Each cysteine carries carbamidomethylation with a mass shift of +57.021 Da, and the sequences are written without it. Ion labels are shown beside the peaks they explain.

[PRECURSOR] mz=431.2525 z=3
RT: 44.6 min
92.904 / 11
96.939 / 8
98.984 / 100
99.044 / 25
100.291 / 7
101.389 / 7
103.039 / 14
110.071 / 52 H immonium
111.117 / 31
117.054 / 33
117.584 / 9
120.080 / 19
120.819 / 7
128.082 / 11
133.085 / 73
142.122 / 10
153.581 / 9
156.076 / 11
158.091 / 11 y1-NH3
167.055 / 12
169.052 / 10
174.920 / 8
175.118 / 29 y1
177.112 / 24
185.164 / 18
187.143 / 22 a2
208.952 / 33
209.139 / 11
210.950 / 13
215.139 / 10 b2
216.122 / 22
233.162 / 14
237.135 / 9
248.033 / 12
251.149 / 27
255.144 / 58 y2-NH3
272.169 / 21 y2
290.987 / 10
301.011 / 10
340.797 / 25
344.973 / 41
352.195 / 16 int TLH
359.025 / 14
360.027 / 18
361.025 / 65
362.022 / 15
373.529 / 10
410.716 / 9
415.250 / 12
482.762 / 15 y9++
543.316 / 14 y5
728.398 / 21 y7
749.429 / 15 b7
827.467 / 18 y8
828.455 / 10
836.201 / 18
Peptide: LTLHVNALSAPR
ID confidence: high, 99%
Formula: C57H98N18O16; Share of listed intensity explained: 26%; Organism: Nitrospira moscoviensis

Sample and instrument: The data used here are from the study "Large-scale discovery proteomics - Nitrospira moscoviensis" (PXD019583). In terms of species, the sample is from Nitrospira moscoviensis. Sample details: run type: fraction series; strain: M-1; genome: NZ_CP011801.1; material: cells; medium: NOB mineral salts medium with nitrite; setting: membrane bioreactor, steady state; extract: soluble protein fraction, high pH reversed-phase fractionated; fraction: high pH fraction 7. The protease used was trypsin. Instrument used: Q Exactive.